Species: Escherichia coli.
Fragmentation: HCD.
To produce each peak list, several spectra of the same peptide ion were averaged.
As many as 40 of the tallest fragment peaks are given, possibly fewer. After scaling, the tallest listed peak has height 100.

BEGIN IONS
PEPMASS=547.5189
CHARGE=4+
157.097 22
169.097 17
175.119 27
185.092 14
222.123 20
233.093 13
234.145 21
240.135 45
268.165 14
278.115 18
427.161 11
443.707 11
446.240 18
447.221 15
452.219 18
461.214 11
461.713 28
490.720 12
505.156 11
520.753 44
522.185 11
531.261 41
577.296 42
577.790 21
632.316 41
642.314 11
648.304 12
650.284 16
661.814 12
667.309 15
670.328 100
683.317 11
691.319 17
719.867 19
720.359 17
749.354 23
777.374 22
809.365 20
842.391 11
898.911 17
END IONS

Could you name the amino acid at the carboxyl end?
R, arginine.

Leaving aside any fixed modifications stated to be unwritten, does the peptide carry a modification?
No reportable modification.

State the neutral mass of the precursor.
Result 2186.046 Da; calc: (m/z − 1.00728) × 4.

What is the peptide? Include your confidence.
VKYNEDVGELHRTDANGNR
Certainty: 0.99

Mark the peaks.
y12++ = 670.328; y9++ = 520.753; y10++ = 577.296; y5 = 531.261; y1 = 175.119; b6 = 749.354; y14++ = 777.374; internal VG = 157.097; y10++ 13C = 577.790; y13++ = 719.867; y8++ = 452.219; internal YN = 278.115; y13++ 13C = 720.359; y16++ = 898.911; y12+++ = 447.221; y12-NH3++ = 661.814; internal YNED = 522.185; y8-NH3++ = 443.707

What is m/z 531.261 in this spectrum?
It is y5 at m/z 531.261: the last 5 residues (ANGNR), charge 1+.

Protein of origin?
Tellurite methyltransferase (tehB, P25397), residues 166 to 184.

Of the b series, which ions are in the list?
b6.

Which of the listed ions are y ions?
y1, y5, y8, y9, y10, y12, y13, y14 and y16.